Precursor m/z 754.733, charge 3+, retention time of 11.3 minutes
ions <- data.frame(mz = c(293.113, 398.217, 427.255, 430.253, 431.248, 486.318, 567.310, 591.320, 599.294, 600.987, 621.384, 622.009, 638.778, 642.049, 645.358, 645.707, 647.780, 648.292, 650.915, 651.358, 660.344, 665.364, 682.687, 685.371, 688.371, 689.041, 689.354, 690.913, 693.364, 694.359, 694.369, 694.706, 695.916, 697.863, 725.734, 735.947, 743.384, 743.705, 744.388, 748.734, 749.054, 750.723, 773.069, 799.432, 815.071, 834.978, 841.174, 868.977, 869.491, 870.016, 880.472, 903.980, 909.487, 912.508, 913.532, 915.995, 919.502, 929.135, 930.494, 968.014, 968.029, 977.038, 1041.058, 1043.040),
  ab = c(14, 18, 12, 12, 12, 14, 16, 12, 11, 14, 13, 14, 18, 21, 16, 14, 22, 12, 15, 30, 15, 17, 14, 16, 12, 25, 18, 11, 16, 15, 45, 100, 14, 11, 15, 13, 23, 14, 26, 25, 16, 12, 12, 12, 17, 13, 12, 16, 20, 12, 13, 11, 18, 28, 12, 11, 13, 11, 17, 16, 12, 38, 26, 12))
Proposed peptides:
#1 SSATVGPKAPAVGKKASQASQEY: possible
Precursor neutral mass: 2261.177 Da
What each peak is: y2-H2O 293.113, p-H2O+++ 748.734, p-NH3+++ 749.054, b9 799.432, b19++ 868.977, y17++ 880.472, b20-NH3++ 903.980, b20++ 912.508, b21-NH3++ 968.014, b22++ 1041.058

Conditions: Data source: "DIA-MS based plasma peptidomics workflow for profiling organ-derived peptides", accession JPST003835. Sample organism: Mus musculus. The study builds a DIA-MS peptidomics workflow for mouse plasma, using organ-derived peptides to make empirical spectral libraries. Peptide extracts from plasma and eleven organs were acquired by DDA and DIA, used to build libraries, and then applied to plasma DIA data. Sample details: material: liver; extract: endogenous peptide extract. Peptides analyzed as is, no protease digest. The mass spectrometer used for acquisition was timsTOF HT.